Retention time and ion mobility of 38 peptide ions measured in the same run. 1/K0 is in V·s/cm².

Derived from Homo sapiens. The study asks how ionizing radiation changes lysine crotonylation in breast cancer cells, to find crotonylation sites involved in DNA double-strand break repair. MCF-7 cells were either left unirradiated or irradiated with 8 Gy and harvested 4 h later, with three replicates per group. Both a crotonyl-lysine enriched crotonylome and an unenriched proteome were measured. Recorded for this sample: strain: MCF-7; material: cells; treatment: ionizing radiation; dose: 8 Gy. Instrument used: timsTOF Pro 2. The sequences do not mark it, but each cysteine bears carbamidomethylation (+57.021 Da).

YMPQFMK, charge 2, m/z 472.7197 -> 1/K0 0.815, RT 27.2 min
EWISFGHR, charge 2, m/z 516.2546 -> 1/K0 0.859, RT 26.4 min
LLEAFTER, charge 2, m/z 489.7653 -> 1/K0 0.857, RT 30.5 min
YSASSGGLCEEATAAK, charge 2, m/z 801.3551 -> 1/K0 1.055, RT 13.8 min
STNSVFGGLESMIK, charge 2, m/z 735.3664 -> 1/K0 1.001, RT 64.1 min
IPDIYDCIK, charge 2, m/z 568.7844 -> 1/K0 0.902, RT 41.3 min
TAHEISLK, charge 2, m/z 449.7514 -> 1/K0 0.803, RT 4.4 min
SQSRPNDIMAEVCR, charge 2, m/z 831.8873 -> 1/K0 1.065, RT 20.6 min
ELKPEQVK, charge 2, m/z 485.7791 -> 1/K0 0.868, RT 3.0 min
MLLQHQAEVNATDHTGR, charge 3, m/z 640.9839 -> 1/K0 0.927, RT 10.2 min
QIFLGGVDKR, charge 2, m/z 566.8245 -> 1/K0 0.915, RT 17.4 min
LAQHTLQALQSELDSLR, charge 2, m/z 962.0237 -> 1/K0 1.187, RT 58.4 min
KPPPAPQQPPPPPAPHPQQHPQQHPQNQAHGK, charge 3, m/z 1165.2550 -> 1/K0 1.097, RT 5.7 min
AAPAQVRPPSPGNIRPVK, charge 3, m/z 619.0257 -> 1/K0 0.869, RT 16.9 min
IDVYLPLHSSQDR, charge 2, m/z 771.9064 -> 1/K0 1.067, RT 36.6 min
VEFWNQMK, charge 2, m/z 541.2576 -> 1/K0 0.869, RT 33.3 min
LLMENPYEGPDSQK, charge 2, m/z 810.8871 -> 1/K0 1.048, RT 30.9 min
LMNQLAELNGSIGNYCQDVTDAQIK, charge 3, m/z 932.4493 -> 1/K0 1.045, RT 64.6 min
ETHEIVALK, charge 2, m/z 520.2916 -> 1/K0 0.882, RT 10.4 min
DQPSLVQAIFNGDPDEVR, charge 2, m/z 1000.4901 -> 1/K0 1.166, RT 73.5 min
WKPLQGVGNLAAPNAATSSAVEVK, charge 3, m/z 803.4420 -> 1/K0 0.996, RT 46.8 min
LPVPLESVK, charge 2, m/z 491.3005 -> 1/K0 0.875, RT 36.9 min
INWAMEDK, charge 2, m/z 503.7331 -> 1/K0 0.824, RT 22.1 min
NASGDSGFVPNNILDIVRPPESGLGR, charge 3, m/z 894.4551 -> 1/K0 1.014, RT 73.9 min
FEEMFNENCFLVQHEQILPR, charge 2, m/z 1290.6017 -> 1/K0 1.334, RT 64.6 min
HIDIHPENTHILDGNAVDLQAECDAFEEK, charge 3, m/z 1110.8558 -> 1/K0 1.098, RT 50.0 min
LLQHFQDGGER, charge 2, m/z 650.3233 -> 1/K0 0.973, RT 8.6 min
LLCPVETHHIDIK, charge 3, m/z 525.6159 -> 1/K0 0.837, RT 22.8 min
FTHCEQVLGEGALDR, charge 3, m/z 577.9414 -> 1/K0 0.829, RT 23.6 min
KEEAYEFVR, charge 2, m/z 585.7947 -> 1/K0 0.909, RT 12.0 min
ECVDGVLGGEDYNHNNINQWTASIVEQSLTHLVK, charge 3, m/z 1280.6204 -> 1/K0 1.171, RT 80.7 min
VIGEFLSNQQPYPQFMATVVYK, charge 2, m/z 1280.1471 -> 1/K0 1.341, RT 77.0 min
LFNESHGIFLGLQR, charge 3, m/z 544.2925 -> 1/K0 0.829, RT 48.5 min
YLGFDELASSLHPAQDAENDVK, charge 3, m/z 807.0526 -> 1/K0 0.991, RT 59.4 min
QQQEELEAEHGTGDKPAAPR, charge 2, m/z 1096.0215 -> 1/K0 1.201, RT 6.6 min
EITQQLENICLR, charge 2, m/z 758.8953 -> 1/K0 1.025, RT 44.5 min
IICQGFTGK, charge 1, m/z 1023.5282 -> 1/K0 1.149, RT 12.3 min
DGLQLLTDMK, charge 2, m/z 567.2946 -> 1/K0 0.921, RT 53.6 min